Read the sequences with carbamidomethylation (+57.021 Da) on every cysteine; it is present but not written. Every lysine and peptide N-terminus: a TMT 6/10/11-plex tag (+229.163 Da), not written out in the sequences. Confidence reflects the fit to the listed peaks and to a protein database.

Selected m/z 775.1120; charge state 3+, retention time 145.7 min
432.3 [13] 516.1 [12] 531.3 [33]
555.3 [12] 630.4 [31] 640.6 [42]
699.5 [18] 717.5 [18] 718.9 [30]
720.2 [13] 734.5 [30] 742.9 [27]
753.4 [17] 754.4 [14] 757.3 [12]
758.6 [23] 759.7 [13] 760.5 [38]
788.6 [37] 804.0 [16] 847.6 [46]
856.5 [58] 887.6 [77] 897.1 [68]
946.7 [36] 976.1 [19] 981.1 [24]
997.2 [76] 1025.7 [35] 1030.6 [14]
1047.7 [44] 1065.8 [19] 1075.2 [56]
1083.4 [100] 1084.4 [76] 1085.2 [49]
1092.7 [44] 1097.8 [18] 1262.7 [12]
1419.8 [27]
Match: TTVVSAVPVMPRPPMASVVR
Reliability: confident
Mods: only the fixed ones | Chemical formula: C100[13C]4H180N27[15N]O27S2 | Calculated monoisotopic mass: 2322.3119 Da | Error: +1.0 ppm | Share of listed intensity explained: 55% | Backbone bonds with an ion: 11 of 19 | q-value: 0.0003 | From protein: Splicing factor 3A subunit 1 (SF3A1, Q15459) | Position in protein: 588-607 | Observed mass: 2322.314 Da | Order not fixed by the main ion series: P8-M10, P11-R12, P13-S17
Fragment matches:
432.3 [13][b2] 516.1 [12][?] 531.3 [33][y5 or b3]
555.3 [12][y10++] 630.4 [31][b4] 640.6 [42][?]
699.5 [18][b5-H2O] 717.5 [18][b5] 718.9 [30][y13++]
720.2 [13][?] 734.5 [30][b12++] 742.9 [27][?]
753.4 [17][?] 754.4 [14][?] 757.3 [12][?]
758.6 [23][?] 759.7 [13][?] 760.5 [38][?]
788.6 [37][b6] 804.0 [16][y15++] 847.6 [46][y16++]
856.5 [58][y8] 887.6 [77][b7] 897.1 [68][y17++ or b15++]
946.7 [36][y18++] 976.1 [19][b17++] 981.1 [24][?]
997.2 [76][y19++] 1025.7 [35][b18++] 1030.6 [14][?]
1047.7 [44][?] 1065.8 [19][?] 1075.2 [56][b19++]
1083.4 [100][?] 1084.4 [76][?] 1085.2 [49][?]
1092.7 [44][?] 1097.8 [18][?] 1262.7 [12][?]
1419.8 [27][y13-NH3]

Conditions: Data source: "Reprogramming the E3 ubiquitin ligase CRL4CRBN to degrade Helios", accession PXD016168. The sample is from Homo sapiens. The sample: run type: fraction series; strain: Jurkat; material: cells; health: T-cell acute lymphoblastic leukemia cell line; time: 4 hours; tmt channels: vehicle (DMSO) x3, ALV1 1 µM, ALV2 1 µM; fraction: 22. For digestion, trypsin was used. Spectra from Orbitrap Fusion Lumos, fragmentation method CID. Fragment m/z values are accurate only to about 0.5.